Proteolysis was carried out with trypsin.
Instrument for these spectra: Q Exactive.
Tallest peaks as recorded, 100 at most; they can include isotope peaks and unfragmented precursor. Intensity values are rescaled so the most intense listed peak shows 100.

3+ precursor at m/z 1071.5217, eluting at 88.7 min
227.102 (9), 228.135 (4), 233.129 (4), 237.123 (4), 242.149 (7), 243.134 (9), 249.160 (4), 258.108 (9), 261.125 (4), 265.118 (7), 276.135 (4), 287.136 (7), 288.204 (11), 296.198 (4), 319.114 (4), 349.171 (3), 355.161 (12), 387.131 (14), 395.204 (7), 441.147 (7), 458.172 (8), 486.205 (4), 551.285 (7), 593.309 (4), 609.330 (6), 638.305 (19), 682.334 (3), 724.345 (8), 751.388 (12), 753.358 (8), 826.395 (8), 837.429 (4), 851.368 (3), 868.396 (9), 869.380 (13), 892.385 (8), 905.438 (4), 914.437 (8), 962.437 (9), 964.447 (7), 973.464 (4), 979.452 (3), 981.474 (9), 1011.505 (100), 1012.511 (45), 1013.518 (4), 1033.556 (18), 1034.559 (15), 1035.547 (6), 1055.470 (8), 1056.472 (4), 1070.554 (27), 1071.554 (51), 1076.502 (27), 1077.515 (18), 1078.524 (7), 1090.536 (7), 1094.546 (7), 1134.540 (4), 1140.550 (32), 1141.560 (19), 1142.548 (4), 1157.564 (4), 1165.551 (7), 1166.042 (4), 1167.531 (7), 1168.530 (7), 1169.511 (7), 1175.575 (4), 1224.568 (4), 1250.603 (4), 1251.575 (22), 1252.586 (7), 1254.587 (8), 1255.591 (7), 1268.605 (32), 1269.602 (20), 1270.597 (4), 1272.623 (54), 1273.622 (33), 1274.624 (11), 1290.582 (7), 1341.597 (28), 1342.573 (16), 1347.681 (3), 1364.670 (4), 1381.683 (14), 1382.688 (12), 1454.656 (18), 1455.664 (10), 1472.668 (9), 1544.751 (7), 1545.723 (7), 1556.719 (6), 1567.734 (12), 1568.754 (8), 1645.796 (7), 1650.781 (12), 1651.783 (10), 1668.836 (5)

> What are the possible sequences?
#1 TANLYDFHYTDLITYLQEPYLGWGYR (prob. 0.99)

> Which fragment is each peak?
{"227.102": "internal EP", "228.135": "internal NL", "233.129": "internal PY-28", "237.123": "internal YT-28", "242.149": "internal LQ", "258.108": "internal QE", "261.125": "internal PY", "265.118": "internal YT", "287.136": "b3", "355.161": "internal QEP", "395.204": "y3", "638.305": "y5", "751.388": "y6", "826.395": "b14-17^2+", "962.437": "b8", "1011.505": "y8", "1012.511": "y8 isotope", "1013.518": "y8 2nd isotope", "1140.550": "y9", "1141.560": "y9 isotope", "1250.603": "y10-18", "1251.575": "y10-17", "1252.586": "y10-17 isotope", "1268.605": "y10", "1269.602": "y10 isotope", "1270.597": "y10 2nd isotope", "1364.670": "y11-17", "1381.683": "y11", "1382.688": "y11 isotope", "1454.656": "b12", "1455.664": "b12 isotope", "1544.751": "y12", "1567.734": "b13", "1645.796": "y13", "1650.781": "b14-18", "1651.783": "b14-18 isotope"}
Looks chimeric with: SLDPEQMSC(cam)ILDAMFEQK (2+), giving y4 551.285, y6 753.358, y8 981.474, y10 1254.587